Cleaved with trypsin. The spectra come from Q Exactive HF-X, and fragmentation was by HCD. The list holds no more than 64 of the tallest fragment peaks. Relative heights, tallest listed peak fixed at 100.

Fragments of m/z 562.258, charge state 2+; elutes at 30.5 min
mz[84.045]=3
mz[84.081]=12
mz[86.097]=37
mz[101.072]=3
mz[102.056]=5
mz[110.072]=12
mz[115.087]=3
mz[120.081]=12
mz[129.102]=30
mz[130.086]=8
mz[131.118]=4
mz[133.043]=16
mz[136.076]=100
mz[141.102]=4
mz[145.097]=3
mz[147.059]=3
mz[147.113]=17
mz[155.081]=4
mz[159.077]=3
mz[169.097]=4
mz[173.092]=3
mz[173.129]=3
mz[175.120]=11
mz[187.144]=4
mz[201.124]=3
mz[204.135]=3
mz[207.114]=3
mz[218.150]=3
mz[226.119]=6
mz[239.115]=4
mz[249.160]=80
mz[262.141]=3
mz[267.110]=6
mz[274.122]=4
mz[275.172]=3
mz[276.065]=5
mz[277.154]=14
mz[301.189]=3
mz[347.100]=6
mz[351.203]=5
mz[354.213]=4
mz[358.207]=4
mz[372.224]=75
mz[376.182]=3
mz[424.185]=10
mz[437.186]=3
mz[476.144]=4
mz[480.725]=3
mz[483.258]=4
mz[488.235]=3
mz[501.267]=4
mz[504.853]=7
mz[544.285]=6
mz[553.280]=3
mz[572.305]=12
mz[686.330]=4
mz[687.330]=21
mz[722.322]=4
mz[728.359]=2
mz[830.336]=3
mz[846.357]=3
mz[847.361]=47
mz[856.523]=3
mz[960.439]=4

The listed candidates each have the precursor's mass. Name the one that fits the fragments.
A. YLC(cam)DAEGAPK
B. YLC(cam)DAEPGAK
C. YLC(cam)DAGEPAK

Option B.

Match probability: 99%
Peak assignments: [(84.045, "Imm-E-H2O"), (84.081, "Imm-K-NH3"), (86.097, "Imm-L/I"), (102.056, "Imm-E"), (129.102, "y1-H2O"), (130.086, "y1-NH3"), (133.043, "Imm-C(cam)"), (136.076, "Imm-Y"), (147.113, "y1"), (155.081, "int(PG)"), (201.124, "y2-NH3"), (218.150, "y2"), (226.119, "int(PGA)"), (249.160, "a2"), (274.122, "int(LC(cam))"), (275.172, "y3"), (276.065, "int(C(cam)D)"), (277.154, "b2"), (347.100, "int(C(cam)DA)"), (354.213, "y4-H2O"), (372.224, "y4"), (424.185, "y8^2"), (437.186, "b3"), (476.144, "int(C(cam)DAE)"), (480.725, "y9^2"), (483.258, "y5-H2O"), (501.267, "y5"), (572.305, "y6"), (687.330, "y7"), (830.336, "y8-NH3"), (847.361, "y8"), (960.439, "y9")]